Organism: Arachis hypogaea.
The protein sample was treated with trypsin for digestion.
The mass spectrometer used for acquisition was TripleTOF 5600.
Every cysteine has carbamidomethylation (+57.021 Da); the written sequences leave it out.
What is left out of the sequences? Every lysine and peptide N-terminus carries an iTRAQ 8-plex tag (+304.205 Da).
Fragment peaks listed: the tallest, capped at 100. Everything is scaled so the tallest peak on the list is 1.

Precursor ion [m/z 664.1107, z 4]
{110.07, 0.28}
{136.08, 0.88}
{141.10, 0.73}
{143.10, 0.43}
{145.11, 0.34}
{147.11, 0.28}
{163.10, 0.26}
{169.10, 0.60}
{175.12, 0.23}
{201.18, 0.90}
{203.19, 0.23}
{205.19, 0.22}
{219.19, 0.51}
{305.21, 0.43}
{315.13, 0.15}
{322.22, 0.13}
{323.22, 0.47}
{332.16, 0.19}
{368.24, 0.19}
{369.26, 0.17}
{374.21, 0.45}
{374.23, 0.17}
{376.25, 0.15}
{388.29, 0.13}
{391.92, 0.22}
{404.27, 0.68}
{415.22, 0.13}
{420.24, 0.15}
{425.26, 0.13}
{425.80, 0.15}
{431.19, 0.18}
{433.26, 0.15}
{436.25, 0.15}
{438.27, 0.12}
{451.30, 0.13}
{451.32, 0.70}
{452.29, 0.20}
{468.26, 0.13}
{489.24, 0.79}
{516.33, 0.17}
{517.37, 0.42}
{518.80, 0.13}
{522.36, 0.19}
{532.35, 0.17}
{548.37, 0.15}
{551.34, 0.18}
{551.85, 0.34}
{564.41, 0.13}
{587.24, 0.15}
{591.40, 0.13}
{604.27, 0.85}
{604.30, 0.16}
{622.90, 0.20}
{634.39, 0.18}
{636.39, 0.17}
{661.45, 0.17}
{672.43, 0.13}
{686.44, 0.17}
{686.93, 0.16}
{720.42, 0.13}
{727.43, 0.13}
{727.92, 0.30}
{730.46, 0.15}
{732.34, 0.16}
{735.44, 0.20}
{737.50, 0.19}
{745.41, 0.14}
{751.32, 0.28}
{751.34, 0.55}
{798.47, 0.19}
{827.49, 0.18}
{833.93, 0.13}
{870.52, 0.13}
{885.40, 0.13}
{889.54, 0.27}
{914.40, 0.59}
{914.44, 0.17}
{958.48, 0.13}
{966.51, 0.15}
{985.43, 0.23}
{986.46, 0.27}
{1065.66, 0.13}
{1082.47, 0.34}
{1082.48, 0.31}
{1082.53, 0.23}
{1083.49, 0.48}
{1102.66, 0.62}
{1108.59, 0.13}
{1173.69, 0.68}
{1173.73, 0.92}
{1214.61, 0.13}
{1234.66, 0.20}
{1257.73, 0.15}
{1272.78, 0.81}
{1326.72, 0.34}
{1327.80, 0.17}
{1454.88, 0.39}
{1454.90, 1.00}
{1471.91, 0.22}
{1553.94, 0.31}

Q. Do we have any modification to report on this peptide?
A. Yes, it bears deamidation on N14.

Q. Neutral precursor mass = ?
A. Result 2652.414 Da; calc: (m/z − 1.00728) × 4.

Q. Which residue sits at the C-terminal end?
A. That is arginine (R).

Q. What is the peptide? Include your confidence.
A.
1. KIHDAVVTVPAYFN(deam)DAQR (secure)

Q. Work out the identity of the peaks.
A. y1 175.12, y3 374.21, y4 489.24, y5 604.27, y6 751.34, y7 914.40, y8 985.43, y9 1082.48, b1++ 369.26, b2++ 425.80, b4++ 551.85, b5 1173.73, b5+++ 391.92, b6 1272.78, b7++ 686.44, b11++ 870.52, y5-NH3 587.24, b8-H2O 1454.90, b9-H2O 1553.94, int. PAY 332.16, immonium H 110.07, immonium Y 136.08

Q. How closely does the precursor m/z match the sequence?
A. Since the calculated m/z is 664.1194, the error works out to -13.1 ppm.

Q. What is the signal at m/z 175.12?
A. m/z 175.12 = y1; the last residue (R), charge 1+.

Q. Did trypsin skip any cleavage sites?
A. The count is 1, after K1.

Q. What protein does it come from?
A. Luminal-binding protein (Ahy_B03g064609, A0A444ZZY1), residues 170 to 187; number of other genes with the same peptide: 3.